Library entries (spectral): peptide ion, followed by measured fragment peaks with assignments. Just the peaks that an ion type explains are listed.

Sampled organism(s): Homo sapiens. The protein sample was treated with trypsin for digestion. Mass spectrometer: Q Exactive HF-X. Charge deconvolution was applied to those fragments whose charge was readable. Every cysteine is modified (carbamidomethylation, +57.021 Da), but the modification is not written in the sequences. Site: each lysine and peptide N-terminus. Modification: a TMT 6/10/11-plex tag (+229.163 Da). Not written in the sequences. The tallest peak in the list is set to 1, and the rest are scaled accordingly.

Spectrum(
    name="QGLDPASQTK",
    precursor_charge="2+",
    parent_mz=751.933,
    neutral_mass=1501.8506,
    data={230.170: (0.61, "cleaved tag"), 330.234: (0.07, "a(1)"), 358.229: (0.15, "b(1)"), 376.276: (0.15, "y(1)"), 415.250: (0.08, "b(2)"), 477.323: (0.08, "y(2)"), 500.339: (0.05, "a(3)"), 528.334: (0.06, "b(3)"), 605.382: (0.03, "y(3)"), 643.361: (0.75, "b(4)"), 692.414: (0.09, "y(4)"), 742.928: (0.02, "p-H2O 2+"), 743.422: (0.03, "p-NH3 2+"), 811.451: (0.03, "b(6)"), 860.504: (0.60, "y(6)"), 975.527: (0.06, "y(7)"), 1145.632: (0.06, "y(9)"), 1502.858: (1.00, "p")}
)
Match confidence: 99%

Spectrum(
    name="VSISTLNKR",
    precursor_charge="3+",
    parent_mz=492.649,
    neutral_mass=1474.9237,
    data={112.087: (0.03, "Imm-R-NH3"), 158.093: (0.03, "y(1)-NH3"), 175.119: (0.18, "y(1)"), 230.170: (0.35, "cleaved tag"), 301.244: (0.07, "a(1)"), 329.239: (0.10, "b(1)"), 416.271: (0.10, "b(2)"), 515.350: (0.03, "y(2)-NH3"), 529.355: (0.06, "b(3)"), 598.376: (0.04, "b(4)-H2O"), 616.387: (0.06, "b(4)"), 629.393: (0.10, "y(3)-NH3"), 699.425: (0.04, "b(5)-H2O"), 717.435: (0.06, "b(5)"), 742.477: (0.02, "y(4)-NH3"), 930.556: (0.02, "y(6)-NH3"), 947.585: (0.06, "y(6)"), 1147.700: (0.18, "y(8)"), 1475.932: (1.00, "p")}
)
Match confidence: 99%

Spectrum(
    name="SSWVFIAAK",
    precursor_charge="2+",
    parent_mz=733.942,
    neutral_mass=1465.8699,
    data={120.081: (0.18, "Imm-F"), 159.092: (0.04, "Imm-W"), 230.170: (1.00, "cleaved tag"), 289.207: (0.04, "a(1)"), 317.203: (0.17, "b(1)"), 376.240: (0.05, "a(2)"), 376.276: (0.41, "y(1)"), 386.224: (0.03, "b(2)-H2O"), 404.234: (0.15, "b(2)"), 447.313: (0.16, "y(2)"), 518.350: (0.22, "y(3)"), 562.318: (0.14, "a(3)"), 590.314: (0.23, "b(3)"), 631.434: (0.13, "y(4)"), 661.388: (0.05, "a(4)"), 689.381: (0.37, "b(4)"), 778.503: (0.16, "y(5)"), 808.455: (0.03, "a(5)"), 836.451: (0.23, "b(5)"), 877.571: (0.07, "y(6)"), 949.535: (0.10, "b(6)"), 1020.571: (0.09, "b(7)"), 1091.611: (0.03, "b(8)")}
)
Match confidence: 99%